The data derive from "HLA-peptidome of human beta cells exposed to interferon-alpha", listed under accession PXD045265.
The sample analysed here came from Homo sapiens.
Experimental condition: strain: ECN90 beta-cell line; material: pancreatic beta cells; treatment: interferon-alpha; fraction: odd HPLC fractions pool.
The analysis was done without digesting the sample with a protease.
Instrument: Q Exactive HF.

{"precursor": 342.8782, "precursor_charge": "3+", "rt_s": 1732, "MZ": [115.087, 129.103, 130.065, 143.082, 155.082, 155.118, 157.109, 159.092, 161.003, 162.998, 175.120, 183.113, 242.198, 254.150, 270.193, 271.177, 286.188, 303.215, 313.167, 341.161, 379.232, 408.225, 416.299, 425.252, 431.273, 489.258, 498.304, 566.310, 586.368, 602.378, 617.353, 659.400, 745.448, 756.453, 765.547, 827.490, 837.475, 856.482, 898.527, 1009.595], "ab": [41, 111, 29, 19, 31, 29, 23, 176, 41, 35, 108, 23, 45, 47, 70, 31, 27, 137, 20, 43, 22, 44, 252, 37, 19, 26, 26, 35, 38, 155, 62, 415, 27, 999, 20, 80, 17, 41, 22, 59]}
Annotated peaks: y1 = 175.12, y2 = 303.22, y3 = 416.30, y4 = 602.38, y5 = 659.40, y6 = 756.45, y7 = 827.49, y8 = 898.53, b3 = 271.18, b5 = 425.25, y1-H2O = 157.11, y2-NH3 = 286.19, b2-NH3 = 183.11, b3-NH3 = 254.15, b5-NH3 = 408.23, internal-AA-CO = 115.09, internal-AA = 143.08, internal-PG = 155.08, internal-PGW = 341.16, imm. W = 159.09
Best hit: KAAPGWLKR
Probability correct: 99%
Explained intensity: 78%; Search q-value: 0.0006; Protein match: SAYSvFN domain-containing protein 1 (SAYSD1, Q9NPB0); Measured neutral mass: 1025.613 Da
Probably mixed in: RLIDQKWQRK (4+, m/z 343.46): b2 = 270.19, y3 = 431.27, b4 = 498.30, y4 = 617.35, y5 = 745.45